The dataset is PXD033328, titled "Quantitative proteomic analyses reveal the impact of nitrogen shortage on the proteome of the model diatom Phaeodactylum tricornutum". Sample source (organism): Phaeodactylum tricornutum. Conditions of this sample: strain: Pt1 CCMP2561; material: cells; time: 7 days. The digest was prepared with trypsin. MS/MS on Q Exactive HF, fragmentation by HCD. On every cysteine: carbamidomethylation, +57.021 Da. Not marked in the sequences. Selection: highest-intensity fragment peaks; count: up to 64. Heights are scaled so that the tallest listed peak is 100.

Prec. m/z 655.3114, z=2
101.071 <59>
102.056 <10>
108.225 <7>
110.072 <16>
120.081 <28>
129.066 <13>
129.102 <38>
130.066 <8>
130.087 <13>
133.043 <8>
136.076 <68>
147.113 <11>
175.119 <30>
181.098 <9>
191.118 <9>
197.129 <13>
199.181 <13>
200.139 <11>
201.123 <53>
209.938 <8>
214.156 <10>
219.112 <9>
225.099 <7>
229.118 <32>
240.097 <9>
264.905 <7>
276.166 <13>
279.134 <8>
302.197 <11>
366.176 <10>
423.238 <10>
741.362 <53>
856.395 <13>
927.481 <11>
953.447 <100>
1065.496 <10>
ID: VEQPDGNFFTR
How sure: 99%
Chemical formula: C58H84N16O19
Share of listed intensity explained: 54%
Backbone bonds with an ion: 7 of 10
From protein: Violaxanthin deepoxidase (VDE, B7FUR6)
Protein positions: 245-255
Measured neutral mass: 1308.608 Da
Identified fragments:
101.071 <59> <imm. Q>
102.056 <10> <imm. E>
108.225 <7> <?>
110.072 <16> <?>
120.081 <28> <imm. F>
129.066 <13> <?>
129.102 <38> <?>
130.066 <8> <?>
130.087 <13> <?>
133.043 <8> <?>
136.076 <68> <?>
147.113 <11> <?>
175.119 <30> <y1>
181.098 <9> <?>
191.118 <9> <?>
197.129 <13> <?>
199.181 <13> <?>
200.139 <11> <?>
201.123 <53> <a2>
209.938 <8> <?>
214.156 <10> <?>
219.112 <9> <?>
225.099 <7> <?>
229.118 <32> <b2>
240.097 <9> <?>
264.905 <7> <?>
276.166 <13> <y2>
279.134 <8> <?>
302.197 <11> <?>
366.176 <10> <?>
423.238 <10> <y3>
741.362 <53> <y6>
856.395 <13> <y7>
927.481 <11> <?>
953.447 <100> <y8>
1065.496 <10> <?>